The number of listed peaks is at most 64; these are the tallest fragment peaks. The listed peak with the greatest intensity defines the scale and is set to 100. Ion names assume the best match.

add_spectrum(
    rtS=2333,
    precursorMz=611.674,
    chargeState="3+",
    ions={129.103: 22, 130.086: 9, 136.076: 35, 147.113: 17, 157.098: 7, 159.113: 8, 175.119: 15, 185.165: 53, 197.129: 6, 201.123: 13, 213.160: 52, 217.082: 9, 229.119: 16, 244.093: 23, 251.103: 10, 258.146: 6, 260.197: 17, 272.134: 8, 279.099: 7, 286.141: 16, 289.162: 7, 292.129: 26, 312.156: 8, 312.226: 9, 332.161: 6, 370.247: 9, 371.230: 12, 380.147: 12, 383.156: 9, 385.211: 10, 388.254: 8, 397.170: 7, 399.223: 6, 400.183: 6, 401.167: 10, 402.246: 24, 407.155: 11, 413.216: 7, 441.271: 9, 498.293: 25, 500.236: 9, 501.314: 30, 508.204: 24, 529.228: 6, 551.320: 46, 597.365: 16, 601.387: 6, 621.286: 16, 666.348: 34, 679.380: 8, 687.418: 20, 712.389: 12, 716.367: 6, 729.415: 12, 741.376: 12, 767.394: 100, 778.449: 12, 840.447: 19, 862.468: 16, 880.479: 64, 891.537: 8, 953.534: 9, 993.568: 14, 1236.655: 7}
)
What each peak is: 129.10 [y1-18], 130.09 [y1-17], 136.08 [immonium Y], 147.11 [y1], 157.10 [internal-GV], 185.17 [a2], 201.12 [internal-VE-28], 213.16 [b2], 217.08 [internal-TD], 229.12 [internal-VE], 244.09 [internal-DQ], 251.10 [internal-DY-28], 260.20 [y2], 279.10 [internal-DY], 286.14 [internal-VEG], 292.13 [internal-YQ], 312.23 [b3], 370.25 [y3-18], 371.23 [y3-17], 380.15 [internal-TDY], 385.21 [internal-VEGV], 388.25 [y3], 399.22 [internal-LVEG], 400.18 [internal-GVDQ], 401.17 [internal-EGVD], 407.16 [internal-DYQ], 441.27 [b4], 498.29 [b5], 508.20 [internal-TDYQ], 551.32 [y4], 597.37 [b6], 666.35 [y5], 712.39 [b7], 767.39 [y6], 840.45 [b8], 862.47 [y7-18], 880.48 [y7], 953.53 [b9], 993.57 [y8], 1236.66 [y10]
Interpretation: VLVEGVDQLLTDYQIK - 0.99
Molecular formula: C83H137N19O27; Calculated monoisotopic mass: 1831.9931 Da; Explained intensity: 76%; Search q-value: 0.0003; Order not shown by the fragments: V1-L2

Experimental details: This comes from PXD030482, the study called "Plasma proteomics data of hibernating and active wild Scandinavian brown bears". Sample species: Ursus arctos arctos. Experimental condition: material: blood plasma (EDTA); extract: 50K MWCO filter permeate. Enzyme used for proteolysis: trypsin. Precursors were fragmented using HCD; instrument: Q Exactive HF.